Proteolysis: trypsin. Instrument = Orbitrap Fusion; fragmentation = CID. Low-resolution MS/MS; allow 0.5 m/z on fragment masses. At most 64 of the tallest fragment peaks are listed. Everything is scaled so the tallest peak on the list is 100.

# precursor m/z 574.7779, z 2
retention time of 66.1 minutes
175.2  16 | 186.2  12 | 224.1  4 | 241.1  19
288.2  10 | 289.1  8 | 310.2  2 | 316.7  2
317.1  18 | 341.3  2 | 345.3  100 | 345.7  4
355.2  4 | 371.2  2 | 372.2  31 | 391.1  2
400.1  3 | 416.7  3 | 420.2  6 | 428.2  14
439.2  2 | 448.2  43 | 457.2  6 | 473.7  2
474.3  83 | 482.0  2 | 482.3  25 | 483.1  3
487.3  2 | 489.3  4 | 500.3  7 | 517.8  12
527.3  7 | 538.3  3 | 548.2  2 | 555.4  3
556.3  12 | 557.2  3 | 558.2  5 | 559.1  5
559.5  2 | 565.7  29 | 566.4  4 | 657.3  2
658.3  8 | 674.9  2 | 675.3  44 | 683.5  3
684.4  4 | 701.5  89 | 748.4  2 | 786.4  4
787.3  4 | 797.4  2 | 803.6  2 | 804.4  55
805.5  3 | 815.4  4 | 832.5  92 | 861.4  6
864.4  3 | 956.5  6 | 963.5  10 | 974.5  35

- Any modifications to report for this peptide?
  No, nothing to report.

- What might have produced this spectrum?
  GGAMMQVEGLR
Chance of being right: 99%
Next best: none in contention

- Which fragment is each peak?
  y1 at 175.2; y2 at 288.2; y3 at 345.3; y4 at 474.3; y6 at 701.5; y7 at 832.5; y8 at 963.5; y8++ at 482.3; y9++ at 517.8; b3 at 186.2; b4 at 317.1; b5 at 448.2; b7 at 675.3; b8 at 804.4; b9 at 861.4; b10 at 974.5; y4-NH3 at 457.2; y5-H2O at 555.4; y5-NH3 at 556.3; y6-H2O at 683.5; y6-NH3 at 684.4; y7-NH3 at 815.4; b6-H2O at 558.2; b7-H2O at 657.3; b7-NH3 at 658.3; b8-H2O at 786.4; b8-NH3 at 787.3; b10-H2O at 956.5; a5 at 420.2; parent-H2O++ at 565.7; y5-NH3 M+1 at 557.2; b8 M+1 at 805.5

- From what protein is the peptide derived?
  S1 motif domain-containing protein (AB1Y20_011574, A0AB34IJT1), residues 203 to 213.

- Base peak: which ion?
  m/z 345.3 is y3: the last 3 residues (GLR), charge 1+.